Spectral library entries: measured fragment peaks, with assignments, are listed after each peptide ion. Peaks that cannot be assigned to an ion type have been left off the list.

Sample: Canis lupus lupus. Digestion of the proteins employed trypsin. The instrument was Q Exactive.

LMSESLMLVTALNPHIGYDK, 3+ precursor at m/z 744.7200
217.136 100 a2
245.131 39 b2
286.099 18 internal SES-H2O
304.111 27 internal SES
482.221 26 y4
530.225 13 b5-H2O
548.235 17 b5
595.307 24 y5
661.321 19 b6
732.364 27 y6
829.419 84 y7
943.465 26 y8
1056.549 33 y9
1127.577 37 y10
1228.634 90 y11
1327.688 48 y12
1440.776 32 y13
Estimated confidence: 0.99

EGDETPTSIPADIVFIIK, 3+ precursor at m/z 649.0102
141.102 16 internal PA-CO
147.112 17 y1
169.097 20 internal PA
173.128 13 internal SI-CO
201.123 16 internal SI
245.076 7 internal DE
260.197 13 y2
268.129 18 internal PTS-H2O
284.089 10 b3-H2O
284.124 28 internal PAD
286.139 7 internal PTS
300.154 10 internal TPT
369.213 8 internal SIPA
397.205 15 internal IPAD
475.255 9 internal DIVF
496.276 16 internal PTSIP
508.314 52 y9^2+
514.180 26 b5-H2O
520.348 15 y4
532.188 14 b5
619.418 8 y5
643.346 37 internal PADIVF
749.432 21 y14-NH3^2+
799.310 19 b8-H2O
817.316 12 b8
847.528 39 y7
912.396 10 b9-H2O
918.565 30 y8
1015.617 100 y9
Estimated confidence: 0.99

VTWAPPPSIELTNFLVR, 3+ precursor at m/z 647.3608
141.101 4 internal AP-CO
159.091 73 imm W
169.096 5 internal AP
173.128 19 a2
175.118 26 y1
195.113 10 internal PP
197.128 4 internal LT-H2O
201.123 19 b2
215.138 9 internal LT
216.097 6 internal TN
230.128 6 internal WA-CO
243.133 6 internal IE
258.123 9 internal WA
274.186 16 y2
288.133 7 internal TW
359.169 6 internal TWA
369.191 36 b3-H2O
379.196 25 internal PPPS
387.202 11 b3
387.270 17 y3
395.227 6 internal PPSI
427.218 5 internal PSIE
430.243 6 a4
440.229 10 b4-H2O
458.238 20 b4
474.271 11 internal NFLV
492.280 11 internal PPPSI
524.270 11 internal PPSIE
534.339 24 y4
537.280 5 b5-H2O
555.291 11 b5
621.322 36 internal PPPSIE
631.357 6 y5-NH3
644.864 10 y11^2+
652.342 6 b6
684.388 15 y12-H2O^2+
693.391 73 y12^2+
732.402 5 y6-NH3
732.913 14 y13-H2O^2+
741.917 40 y13^2+
749.428 100 y6
818.418 11 b8-H2O
836.432 12 b8
845.491 6 y7-NH3
862.512 61 y7
949.507 7 b9
973.547 9 y8-H2O
974.535 6 y8-NH3
991.555 63 y8
1078.551 5 b10
1104.636 12 y9
1191.675 14 y10
1270.707 6 y11-H2O
1288.723 33 y11
1385.776 14 y12
Estimated confidence: 0.99